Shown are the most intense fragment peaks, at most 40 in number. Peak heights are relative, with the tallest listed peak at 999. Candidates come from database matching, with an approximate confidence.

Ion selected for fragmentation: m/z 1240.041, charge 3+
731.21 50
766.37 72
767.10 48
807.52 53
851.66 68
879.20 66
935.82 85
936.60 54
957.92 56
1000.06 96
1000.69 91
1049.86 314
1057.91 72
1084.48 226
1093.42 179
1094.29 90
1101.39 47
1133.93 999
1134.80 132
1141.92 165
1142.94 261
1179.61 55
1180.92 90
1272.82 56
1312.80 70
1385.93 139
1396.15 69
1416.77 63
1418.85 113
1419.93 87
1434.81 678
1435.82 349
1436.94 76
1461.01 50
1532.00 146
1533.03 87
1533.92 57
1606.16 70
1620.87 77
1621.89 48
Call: (tmtpro)-GGK(tmtpro)PGLTIQAPQLEVSVP(ox)SANIEGLEGK(tmtpro)
Assignment confidence: 60%
Runners-up: other (40%)
Peak annotations: 731.21 = b(9)++, 807.52 = y(5), 851.66 = b(3), 879.20 = b(12)++, 935.82 = b(13)++, 1000.06 = b(14)++, 1049.86 = b(15)++ or y(7), 1084.48 = b(16)-H2O++, 1093.42 = b(16)++, 1133.93 = b(17)-H2O++, 1142.94 = b(17)++, 1385.93 = y(24)++, 1416.77 = y(11)-H2O, 1434.81 = y(11), 1435.82 = y(11) iso1, 1461.01 = b(9), 1532.00 = b(10), 1533.03 = b(10) iso1, 1606.16 = b(26)++, 1620.87 = y(13), 1621.89 = y(13) iso1

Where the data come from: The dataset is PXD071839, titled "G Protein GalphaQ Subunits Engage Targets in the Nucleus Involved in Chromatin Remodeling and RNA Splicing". Derived from Homo sapiens. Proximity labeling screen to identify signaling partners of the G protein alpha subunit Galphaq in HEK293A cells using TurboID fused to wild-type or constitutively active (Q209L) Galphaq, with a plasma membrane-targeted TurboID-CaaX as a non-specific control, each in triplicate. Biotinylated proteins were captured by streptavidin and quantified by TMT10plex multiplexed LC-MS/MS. Sample details: strain: HEK293A; material: cells; extract: streptavidin pulldown of biotinylated proteins; multiplexed conditions: Galphaq(Q209L)-TurboID, Galphaq(wild type)-TurboID, TurboID-CaaX control. Digest: trypsin. Instrument used: Orbitrap Fusion. Fragmentation used: CID. Fragment m/z values are accurate only to about 0.5.